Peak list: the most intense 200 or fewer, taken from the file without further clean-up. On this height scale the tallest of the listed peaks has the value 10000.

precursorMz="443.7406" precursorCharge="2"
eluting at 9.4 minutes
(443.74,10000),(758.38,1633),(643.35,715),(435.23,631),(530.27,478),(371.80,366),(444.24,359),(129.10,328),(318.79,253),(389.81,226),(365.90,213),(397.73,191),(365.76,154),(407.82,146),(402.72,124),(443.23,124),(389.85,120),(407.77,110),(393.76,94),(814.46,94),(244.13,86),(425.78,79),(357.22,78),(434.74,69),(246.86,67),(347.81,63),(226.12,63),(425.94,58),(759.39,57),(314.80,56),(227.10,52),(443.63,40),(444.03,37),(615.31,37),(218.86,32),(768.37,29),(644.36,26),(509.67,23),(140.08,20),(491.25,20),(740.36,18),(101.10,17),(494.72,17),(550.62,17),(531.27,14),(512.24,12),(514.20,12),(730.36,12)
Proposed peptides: {"KDISGNPR": 0.99}
PTMs: none
Observed mass: 885.467 Da
Explained peaks:
- 530.27: y(5)
- 643.35: y(6)
- 758.38: y(7)
- 244.13: b(2)
- 357.22: b(3)
- 615.31: b(6)
- 226.12: b(2)-H2O
- 227.10: b(2)-NH3
- 434.74: parent-H2O 2+
- 435.23: parent-NH3 2+
- 443.74: parent 2+
- 444.24: parent 2+ iso1
- 644.36: y(6) iso1
- 759.39: y(7) iso1

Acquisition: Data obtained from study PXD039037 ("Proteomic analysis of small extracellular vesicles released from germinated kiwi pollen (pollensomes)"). Origin (species): Actinidia chinensis. Sample conditions: material: extracellular vesicles from pollen; treatment: germinated pollen; medium: germination medium (10% sucrose, boric acid, calcium nitrate). Proteolysis: trypsin. Spectra were acquired on TripleTOF 6600.